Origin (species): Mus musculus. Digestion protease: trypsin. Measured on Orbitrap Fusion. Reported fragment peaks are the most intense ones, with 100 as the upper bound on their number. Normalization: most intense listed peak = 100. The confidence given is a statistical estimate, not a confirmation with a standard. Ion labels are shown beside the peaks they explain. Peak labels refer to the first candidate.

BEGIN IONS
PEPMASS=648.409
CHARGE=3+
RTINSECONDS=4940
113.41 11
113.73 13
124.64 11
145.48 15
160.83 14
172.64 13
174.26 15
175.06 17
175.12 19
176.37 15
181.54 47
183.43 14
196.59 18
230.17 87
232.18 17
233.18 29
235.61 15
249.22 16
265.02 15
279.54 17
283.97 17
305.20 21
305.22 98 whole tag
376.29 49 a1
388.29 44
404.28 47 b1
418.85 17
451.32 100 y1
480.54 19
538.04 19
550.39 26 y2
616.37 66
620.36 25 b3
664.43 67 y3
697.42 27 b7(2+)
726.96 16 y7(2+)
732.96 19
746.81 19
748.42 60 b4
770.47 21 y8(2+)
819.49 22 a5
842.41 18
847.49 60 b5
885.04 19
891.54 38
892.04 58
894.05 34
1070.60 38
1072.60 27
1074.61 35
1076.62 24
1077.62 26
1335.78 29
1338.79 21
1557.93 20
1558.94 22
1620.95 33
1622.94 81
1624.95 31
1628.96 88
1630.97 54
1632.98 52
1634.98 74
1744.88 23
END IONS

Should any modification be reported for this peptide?
Yes. Reportable: a TMTpro tag on the N-terminus, a TMTpro tag on K6 and a TMTpro tag on K9.

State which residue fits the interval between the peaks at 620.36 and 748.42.
The gap comes to 128.06. The residue that fits is glutamine (Q), residue mass 128.06.

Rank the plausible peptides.
[TMTpro]-VSEQVK[TMTpro]NVK[TMTpro] 0.99

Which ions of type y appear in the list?
y1, y2, y3, y7 and y8.